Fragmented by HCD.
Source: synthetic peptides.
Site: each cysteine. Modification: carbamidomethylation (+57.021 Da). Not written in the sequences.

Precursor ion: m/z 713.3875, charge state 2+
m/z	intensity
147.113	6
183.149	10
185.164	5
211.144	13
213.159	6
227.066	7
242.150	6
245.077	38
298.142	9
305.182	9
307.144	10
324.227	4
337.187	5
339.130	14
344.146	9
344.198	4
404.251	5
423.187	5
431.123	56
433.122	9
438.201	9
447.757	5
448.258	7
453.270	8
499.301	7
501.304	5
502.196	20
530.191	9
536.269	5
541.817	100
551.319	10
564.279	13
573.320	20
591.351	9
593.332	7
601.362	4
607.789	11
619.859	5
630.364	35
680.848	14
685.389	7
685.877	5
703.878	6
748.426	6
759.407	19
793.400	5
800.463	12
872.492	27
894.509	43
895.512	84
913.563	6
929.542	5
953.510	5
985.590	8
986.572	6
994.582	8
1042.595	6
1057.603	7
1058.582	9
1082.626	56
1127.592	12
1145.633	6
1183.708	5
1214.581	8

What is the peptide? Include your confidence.
EDVPLLEPLICK
Estimated confidence: 99%

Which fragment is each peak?
- y1, 147.113
- y2, 307.144
- y5, 630.364
- y6, 759.407
- y7, 872.492
- y9, 1082.626
- y9^2+, 541.817
- y10^2+, 591.351
- b2, 245.077
- b3, 344.146
- b2-18, 227.066
- b4-18, 423.187
- b5-18, 536.269
- int(PLL), 324.227
- int(PLLE), 453.270
Probable co-eluting peptide: EDGMVPFVFVGTK (2+, m/z 713.36): y3 305.182, y4 404.251, y5 551.319, y8 894.509